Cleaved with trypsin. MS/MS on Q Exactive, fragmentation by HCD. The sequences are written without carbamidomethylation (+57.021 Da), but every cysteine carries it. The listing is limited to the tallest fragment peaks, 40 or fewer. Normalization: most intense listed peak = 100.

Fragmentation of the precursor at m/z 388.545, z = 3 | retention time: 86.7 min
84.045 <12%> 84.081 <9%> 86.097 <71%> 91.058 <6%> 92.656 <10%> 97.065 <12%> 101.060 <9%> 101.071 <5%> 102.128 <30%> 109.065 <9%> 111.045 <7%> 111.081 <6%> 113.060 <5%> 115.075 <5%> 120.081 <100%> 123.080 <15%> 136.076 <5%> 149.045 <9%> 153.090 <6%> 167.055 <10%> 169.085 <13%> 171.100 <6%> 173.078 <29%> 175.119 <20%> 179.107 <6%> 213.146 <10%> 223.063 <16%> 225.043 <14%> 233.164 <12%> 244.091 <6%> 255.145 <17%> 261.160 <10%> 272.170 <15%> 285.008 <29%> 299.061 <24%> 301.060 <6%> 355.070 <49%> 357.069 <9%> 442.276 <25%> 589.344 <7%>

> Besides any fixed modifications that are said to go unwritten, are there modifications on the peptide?
None to report.

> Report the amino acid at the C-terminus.
Arginine [R].

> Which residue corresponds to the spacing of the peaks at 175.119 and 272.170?
Spacing 97.051 -> proline (P), residue mass 97.053.

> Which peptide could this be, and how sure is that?
1. LFDQAFGLPR | 99%

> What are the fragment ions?
120.081 imm. F, 86.097 imm. L/I, 442.276 y4, 175.119 y1, 255.145 y2-NH3, 272.170 y2, 233.164 a2, 84.045 imm. Q-NH3, 261.160 b2, 589.344 y5, 244.091 internal DQ, 101.071 imm. Q

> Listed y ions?
y1, y2, y4 and y5.

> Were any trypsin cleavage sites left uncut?
Zero missed sites.

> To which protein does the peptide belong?
Heat shock protein beta-1 (HSPB1, P04792), residues 28 to 37.